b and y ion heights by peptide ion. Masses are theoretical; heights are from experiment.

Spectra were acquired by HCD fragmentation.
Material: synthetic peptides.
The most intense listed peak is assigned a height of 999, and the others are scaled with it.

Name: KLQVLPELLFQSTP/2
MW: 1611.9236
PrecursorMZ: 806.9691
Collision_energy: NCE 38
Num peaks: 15
116.071 999 y1
217.118 345 y2
242.186 94 b2
304.150 11 y3
370.245 189 b3
404.750 44 b7^2
461.292 53 b8^2
469.313 279 b4
517.834 14 b9^2
582.397 830 b5
679.450 33 b6
808.493 719 b7
921.577 975 b8
1034.661 626 b9
1181.729 116 b10

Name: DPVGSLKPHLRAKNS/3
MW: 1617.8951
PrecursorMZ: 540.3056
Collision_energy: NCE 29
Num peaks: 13
106.050 64 y1
213.087 186 b2
312.155 115 b3
369.177 31 b4
456.209 12 b5
461.764 95 y8^2
525.812 50 y9^2
582.354 45 y10^2
625.870 84 y11^2
654.381 999 y12^2
700.412 23 b13^2
703.915 307 y13^2
922.522 130 y8

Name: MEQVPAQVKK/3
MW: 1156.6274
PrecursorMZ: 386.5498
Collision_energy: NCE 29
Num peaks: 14
147.113 140 y1
261.090 173 b2
275.208 140 y2
335.716 531 y6^2
374.276 126 y3
385.250 48 y7^2
389.149 238 b3
488.217 127 b4
502.335 126 y4
506.268 19 b9^2
573.372 204 y5
585.270 20 b5
670.425 999 y6
769.493 119 y7

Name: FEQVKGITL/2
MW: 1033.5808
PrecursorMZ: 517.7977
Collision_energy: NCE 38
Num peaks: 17
132.102 847 y1
233.150 999 y2
277.118 853 b2
345.184 27 b6^2
346.234 17 y3
403.255 18 y4
405.177 887 b3
452.250 24 b8^2
504.245 210 b4
531.350 893 y5
630.419 253 y6
632.340 43 b5
689.362 419 b6
758.477 154 y7
802.446 126 b7
887.520 89 y8
903.493 34 b8

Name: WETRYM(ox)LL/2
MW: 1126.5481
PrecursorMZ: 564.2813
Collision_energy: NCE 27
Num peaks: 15
132.102 173 y1
245.186 234 y2
316.129 255 b2
392.221 32 y3
417.177 24 b3
442.192 467 b6^2
498.734 136 b7^2
555.285 112 y4
573.278 74 b4
711.386 99 y5
736.341 57 b5
812.433 999 y6
883.377 523 b6
941.476 732 y7
996.461 375 b7

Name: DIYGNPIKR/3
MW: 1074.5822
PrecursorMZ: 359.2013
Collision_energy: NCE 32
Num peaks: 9
175.119 999 y1
257.179 104 y4^2
303.214 80 y2
314.200 40 y5^2
342.711 35 y6^2
416.298 37 y3
513.351 268 y4
627.394 120 y5
684.415 143 y6

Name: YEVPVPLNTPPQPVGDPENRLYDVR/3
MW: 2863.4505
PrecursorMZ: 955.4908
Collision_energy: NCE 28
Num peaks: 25
175.119 53 y1
274.187 723 y2
293.113 787 b2
389.214 11 y3
392.182 175 b3
468.257 25 y7^2
489.234 214 b4
581.304 294 y9^2
588.303 81 b5
665.362 17 y5
667.328 20 y11^2
765.389 87 y13^2
877.945 102 y15^2
926.471 705 y16^2
935.506 29 y7
976.995 133 y17^2
1034.016 218 y18^2
1090.558 68 y19^2
1100.555 37 b20^2
1139.085 999 y20^2
1161.601 362 y9
1188.619 43 y21^2
1237.145 412 y22^2
1238.629 146 b22^2
1286.680 27 y23^2

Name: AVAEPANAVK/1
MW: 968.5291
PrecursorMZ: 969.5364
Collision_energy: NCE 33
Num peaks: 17
147.113 26 y1
171.113 94 b2
242.150 118 b3
246.181 34 y2
317.218 76 y3
371.193 98 b4
431.261 158 y4
468.245 23 b5
502.298 31 y5
539.282 40 b6
599.351 999 y6
653.325 94 b7
724.362 190 b8
728.394 80 y7
799.431 118 y8
823.431 67 b9
898.499 12 y9

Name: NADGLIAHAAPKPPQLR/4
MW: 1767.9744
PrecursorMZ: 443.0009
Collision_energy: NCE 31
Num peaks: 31
175.119 57 y1
186.087 185 b2
257.161 52 y4^2
288.203 14 y2
301.114 8 b3
305.687 787 y5^2
369.735 16 y6^2
372.221 263 y10^3
395.900 238 y11^3
416.262 34 y3
418.261 153 y7^2
433.595 394 y12^3
453.780 153 y8^2
471.289 85 y13^3
489.298 289 y9^2
490.296 183 y14^3
513.314 605 y4
528.639 109 y15^3
532.295 31 b16^3
557.828 301 y10^2
593.346 638 y11^2
610.367 999 y5
649.888 479 y12^2
706.430 67 y13^2
734.941 67 y14^2
738.462 55 y6
792.454 17 y15^2
797.939 12 b16^2
835.515 418 y7
906.552 163 y8
977.589 99 y9

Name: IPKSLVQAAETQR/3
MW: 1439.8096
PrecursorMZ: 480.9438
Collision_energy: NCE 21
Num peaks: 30
175.119 15 y1
202.616 6 y3^2
211.144 22 b2
267.138 7 y4^2
302.656 59 y5^2
303.178 21 y2
319.715 50 b6^2
338.175 57 y6^2
383.745 183 b7^2
402.204 115 y7^2
404.225 167 y3
419.263 184 b8^2
426.271 8 b4
451.738 15 y8^2
454.782 109 b9^2
519.303 50 b10^2
533.268 339 y4
539.355 23 b5
569.827 12 b11^2
604.305 350 y5
615.844 120 y11^2
633.856 6 b12^2
638.424 158 b6
664.370 999 y12^2
675.342 396 y6
766.482 55 b7
803.401 79 y7
837.519 40 b8
908.556 10 b9
1102.585 9 y10

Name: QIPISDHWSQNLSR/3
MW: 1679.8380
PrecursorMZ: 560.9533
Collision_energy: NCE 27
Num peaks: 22
175.119 9 y1
242.150 112 b2
262.151 10 y2
309.172 2 y5^2
339.203 1 b3
375.235 9 y3
445.728 10 y7^2
489.278 21 y4
514.257 34 y8^2
571.771 11 y9^2
615.286 147 y10^2
617.337 19 y5
654.346 1 b6
671.829 65 y11^2
704.369 73 y6
720.355 999 y12^2
776.897 8 y13^2
791.405 1 b7
890.448 37 y7
1027.507 14 y8
1142.534 4 y9
1229.566 14 y10

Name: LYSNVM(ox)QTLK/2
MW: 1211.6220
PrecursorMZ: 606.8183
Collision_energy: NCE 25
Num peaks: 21
147.113 61 y1
260.197 32 y2
277.155 331 b2
361.245 38 y3
364.187 68 b3
368.207 7 y6^2
425.229 11 y7^2
468.745 90 y8^2
478.230 19 b4
489.303 47 y4
550.276 156 y9^2
577.298 36 b5
636.339 212 y5
724.333 11 b6
735.407 99 y6
849.450 150 y7
852.392 6 b7
936.482 999 y8
953.440 8 b8
1066.524 10 b9
1099.545 106 y9

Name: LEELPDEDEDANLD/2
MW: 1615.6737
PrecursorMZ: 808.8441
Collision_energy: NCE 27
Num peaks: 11
243.134 649 b2
247.129 317 y2
361.172 64 y3
372.177 999 b3
485.261 416 b4
826.383 99 b7
941.410 78 b8
1132.428 253 y10
1185.479 131 b10
1256.516 188 b11
1370.559 411 b12